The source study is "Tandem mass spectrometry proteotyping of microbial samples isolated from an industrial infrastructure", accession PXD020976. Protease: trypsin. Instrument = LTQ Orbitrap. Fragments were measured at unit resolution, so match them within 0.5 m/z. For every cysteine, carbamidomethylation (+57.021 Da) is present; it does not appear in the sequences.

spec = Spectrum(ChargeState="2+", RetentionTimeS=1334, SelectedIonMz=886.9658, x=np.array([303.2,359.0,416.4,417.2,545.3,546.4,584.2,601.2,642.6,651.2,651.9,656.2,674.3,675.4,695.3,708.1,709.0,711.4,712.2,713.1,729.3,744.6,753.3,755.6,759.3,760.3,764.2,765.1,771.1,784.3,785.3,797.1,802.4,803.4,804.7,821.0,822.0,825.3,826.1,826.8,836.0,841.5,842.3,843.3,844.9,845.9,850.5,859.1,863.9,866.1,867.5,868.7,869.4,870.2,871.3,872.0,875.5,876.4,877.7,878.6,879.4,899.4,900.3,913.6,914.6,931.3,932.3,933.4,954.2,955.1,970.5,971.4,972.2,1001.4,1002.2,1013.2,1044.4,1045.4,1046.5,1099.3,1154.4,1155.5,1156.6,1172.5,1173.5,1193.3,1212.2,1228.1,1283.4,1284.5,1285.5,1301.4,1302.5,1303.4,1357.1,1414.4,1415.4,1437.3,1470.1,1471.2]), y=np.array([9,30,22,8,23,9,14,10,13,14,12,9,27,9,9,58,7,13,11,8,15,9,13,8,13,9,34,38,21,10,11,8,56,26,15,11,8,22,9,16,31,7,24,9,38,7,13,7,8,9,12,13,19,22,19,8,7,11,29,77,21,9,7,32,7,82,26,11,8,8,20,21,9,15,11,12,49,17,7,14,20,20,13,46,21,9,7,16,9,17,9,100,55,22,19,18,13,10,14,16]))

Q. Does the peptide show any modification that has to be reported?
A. No, nothing to report.

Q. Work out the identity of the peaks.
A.
303.2,y2 +KR
416.4,y3 +I
545.3,y4 +E
674.3,y5 +E
802.4,y6 +Q
931.3,y7 +E
1044.4,y8 +I
1172.5,y9 +Q
1301.4,y10 +E
651.2,y10²⁺
1414.4,y11 +I
708.1,y11²⁺
764.2,y12²⁺ +L
359.0,b3 +MNL
601.2,b5 +IE
729.3,b6 +Q
842.3,b7 +I
971.4,b8 +E
1099.3,b9 +Q
656.2,y5-H2O
784.3,y6-H2O
785.3,y6-NH3
1284.5,y10-NH3
584.2,b5-NH3
711.4,b6-H2O
825.3,b7-NH3
954.2,b8-NH3
877.7,precursor-H2O²⁺
417.2,y3 M+1
546.4,y4 M+1
675.4,y5 M+1
803.4,y6 M+1
826.1,b7-NH3 M+1
843.3,b7 M+1
932.3,y7 M+1
972.2,b8 M+1
1045.4,y8 M+1
1173.5,y9 M+1
1285.5,y10-NH3 M+1
1302.5,y10 M+1
1415.4,y11 M+1

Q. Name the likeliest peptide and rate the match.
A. MNLIEQIEQEEIKR
ID confidence: very high

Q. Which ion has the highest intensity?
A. The identity of the m/z 1301.4 peak is y10: the last 10 residues (EQIEQEEIKR), charge 1+.

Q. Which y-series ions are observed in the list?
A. y2, y3, y4, y5, y6, y7, y8, y9, y10, y11 and y12.

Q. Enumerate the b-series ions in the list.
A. b3, b5, b6, b7, b8 and b9.